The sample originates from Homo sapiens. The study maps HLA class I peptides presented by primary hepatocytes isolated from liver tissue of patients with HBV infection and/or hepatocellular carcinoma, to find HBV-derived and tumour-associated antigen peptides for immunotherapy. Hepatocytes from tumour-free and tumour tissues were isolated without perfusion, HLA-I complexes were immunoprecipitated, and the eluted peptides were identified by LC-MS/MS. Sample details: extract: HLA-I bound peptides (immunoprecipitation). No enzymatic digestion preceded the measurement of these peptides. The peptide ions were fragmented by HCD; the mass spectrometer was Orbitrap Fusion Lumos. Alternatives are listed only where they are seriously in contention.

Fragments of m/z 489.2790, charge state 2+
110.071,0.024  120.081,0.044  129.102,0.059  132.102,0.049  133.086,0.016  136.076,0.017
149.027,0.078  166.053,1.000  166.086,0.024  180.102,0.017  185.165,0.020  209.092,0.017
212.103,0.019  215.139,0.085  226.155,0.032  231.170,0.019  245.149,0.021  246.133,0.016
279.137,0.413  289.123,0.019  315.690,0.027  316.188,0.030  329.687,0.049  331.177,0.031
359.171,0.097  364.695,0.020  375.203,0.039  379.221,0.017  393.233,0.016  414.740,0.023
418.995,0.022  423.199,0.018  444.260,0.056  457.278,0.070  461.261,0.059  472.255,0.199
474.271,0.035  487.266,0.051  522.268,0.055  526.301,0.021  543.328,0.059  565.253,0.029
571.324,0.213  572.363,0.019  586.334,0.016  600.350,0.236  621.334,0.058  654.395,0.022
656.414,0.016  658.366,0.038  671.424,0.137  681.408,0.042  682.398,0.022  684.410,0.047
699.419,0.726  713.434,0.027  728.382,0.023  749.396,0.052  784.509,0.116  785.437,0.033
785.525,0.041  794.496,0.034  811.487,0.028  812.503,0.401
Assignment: KPGGFLVIM[+15.9949]
How sure: very high
Lower-ranked matches: n/a
Chemical formula: C46H76N10O11S
Precursor mass error: +1.9 ppm
Cleavages seen: 5 of 8
Protein match: Nicotinamide N-methyltransferase (NNMT, P40261)
Organism: Homo sapiens
Observed mass: 976.543 Da
Order not fixed by the main ion series: K1-P2, G3-F5
Peak labels: Imm-F (120.081) | y1+ (166.053) | int(PGG) (212.103) | y2-CH4SO+ (215.139) | b2+ (226.155) | y2+ (279.137) | int(PGGF) (359.171) | int(GGFL) (375.203) | parent-CH4SO++ (457.278) | int(PGGFL) (472.255) | b5+ (487.266) | int(PGGFLV) (571.324) | b6+ (600.350) | a7+ (671.424) | b7-H2O+ (681.408) | b7-NH3+ (682.398) | b7+ (699.419) | a8+ (784.509) | b8-H2O+ (794.496) | b8+ (812.503)